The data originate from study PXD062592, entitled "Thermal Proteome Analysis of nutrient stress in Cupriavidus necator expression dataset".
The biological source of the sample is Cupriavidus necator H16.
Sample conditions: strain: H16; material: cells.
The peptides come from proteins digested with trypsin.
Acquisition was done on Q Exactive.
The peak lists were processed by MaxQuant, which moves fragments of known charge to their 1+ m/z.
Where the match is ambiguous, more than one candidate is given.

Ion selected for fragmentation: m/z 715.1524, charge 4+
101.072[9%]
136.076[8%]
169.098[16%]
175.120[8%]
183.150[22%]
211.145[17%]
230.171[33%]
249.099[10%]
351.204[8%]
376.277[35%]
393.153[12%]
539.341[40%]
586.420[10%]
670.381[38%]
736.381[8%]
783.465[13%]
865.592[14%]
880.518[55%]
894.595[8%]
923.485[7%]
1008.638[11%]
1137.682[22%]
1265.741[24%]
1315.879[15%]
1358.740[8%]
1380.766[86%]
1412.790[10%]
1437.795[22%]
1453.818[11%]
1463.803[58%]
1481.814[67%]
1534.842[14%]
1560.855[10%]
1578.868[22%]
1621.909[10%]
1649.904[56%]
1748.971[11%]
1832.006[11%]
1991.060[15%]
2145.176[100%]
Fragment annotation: {"y1 +K[TMT6plex]": 376.277, "y2 +Y": 539.341, "y3 +M": 670.381, "y4 +L": 783.465, "y5 +P": 880.518, "b4": 894.595, "b5 +N": 1008.638, "b6 +E": 1137.682, "b7 +Q": 1265.741, "b8 +D": 1380.766, "b9 +T": 1481.814, "b10 +P": 1578.868, "b11 +A": 1649.904, "b12 +V": 1748.971, "b9-H2O": 1463.803, "b10-H2O": 1560.855, "b13-H2O": 1832.006, "a9": 1453.818, "a11": 1621.909, "int PA": 169.098, "int PL-CO": 183.150, "int PL": 211.145, "Q immonium": 101.072, "Y immonium": 136.076, "tag ion": 230.171}
Peptide: [TMT6plex]-K[TMT6plex]LGHNEQDTPAVTQPLMYK[TMT6plex]
Probability: 99%
Elemental formula: C119[13C]12H212N29[15N]3O36S
Calculated monoisotopic mass: 2856.5776 Da
Share of listed intensity explained: 73%
Bonds covered: 14 of 18
Organism: Cupriavidus necator
Precursor neutral mass: 2856.580 Da
Order not shown by the fragments: K1-H4, T13-Q14